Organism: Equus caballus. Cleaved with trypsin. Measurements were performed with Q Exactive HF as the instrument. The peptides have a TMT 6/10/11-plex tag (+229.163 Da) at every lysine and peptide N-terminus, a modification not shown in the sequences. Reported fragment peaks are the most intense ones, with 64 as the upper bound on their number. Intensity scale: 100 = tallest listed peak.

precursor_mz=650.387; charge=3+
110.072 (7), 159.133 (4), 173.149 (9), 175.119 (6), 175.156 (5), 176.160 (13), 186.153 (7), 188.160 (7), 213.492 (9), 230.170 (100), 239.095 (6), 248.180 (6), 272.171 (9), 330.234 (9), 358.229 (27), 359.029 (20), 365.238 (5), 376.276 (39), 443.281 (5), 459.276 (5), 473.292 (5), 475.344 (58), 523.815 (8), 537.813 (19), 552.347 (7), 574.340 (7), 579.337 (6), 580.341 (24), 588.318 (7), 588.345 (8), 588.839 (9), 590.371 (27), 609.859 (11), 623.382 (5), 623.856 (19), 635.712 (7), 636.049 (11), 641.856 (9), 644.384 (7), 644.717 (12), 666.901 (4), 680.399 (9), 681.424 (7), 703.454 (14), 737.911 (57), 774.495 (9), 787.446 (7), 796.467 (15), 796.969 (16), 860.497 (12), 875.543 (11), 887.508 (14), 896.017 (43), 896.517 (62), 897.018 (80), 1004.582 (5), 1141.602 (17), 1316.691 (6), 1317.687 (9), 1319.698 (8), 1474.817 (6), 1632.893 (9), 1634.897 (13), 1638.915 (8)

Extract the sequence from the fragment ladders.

Precursor (3+) at m/z 650.387: neutral mass 1948.139 Da.

y-ion series, C-terminus onward, starting at 19.018 (water plus a proton):
y1 376.276: +357.258 = K(+229.16)
y2 475.344: +99.068 = V
y3 590.371: +115.027 = D
y4 703.454: +113.083 = L/I
y5 774.495: +71.041 = A
y6 875.543: +101.048 = T
y7 1004.582: +129.039 = E
MH+ exceeds the last y ion by 944.56, corresponding to a stretch of undetermined residues

b series, read from the N-terminus, beginning at a proton (1.007):
b1 358.229: +357.222 = Q with the terminal +229.16
b2 459.276: +101.047 = T
b3 588.318: +129.042 = E
b(n) 1474.817: +886.499 = a stretch of undetermined residues
Last b ion to whole peptide (MH+, less water): 456.32 = a gap (could be K(+229.16) + V, in either order)

Joining the ladders at b 588.318 and y 1004.582: 357.25 = K(+229.16)

The peptide QTEKETAIDVK is the match, with a theoretical mass of 1948.145 Da. These steps cannot tell L from I.

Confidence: firm, 99%
Ion assignments:
* 376.276 = y(1)
* 475.344 = y(2)
* 590.371 = y(3)
* 703.454 = y(4)
* 774.495 = y(5)
* 875.543 = y(6)
* 1004.582 = y(7)
* 681.424 = y(8)^2
* 796.467 = y(10)^2
* 358.229 = b(1)
* 459.276 = b(2)
* 588.318 = b(3)
* 473.292 = b(4)^2
* 537.813 = b(5)^2
* 623.856 = b(7)^2
* 680.399 = b(8)^2
* 1474.817 = b(9)
* 737.911 = b(9)^2
* 787.446 = b(10)^2
* 579.337 = b(6)-H2O^2
* 330.234 = a(1)
* 644.384 = prec-H2O^3
* 644.717 = prec-NH3^3
* 230.170 = intact tag
* 796.969 = y(10)^2 iso1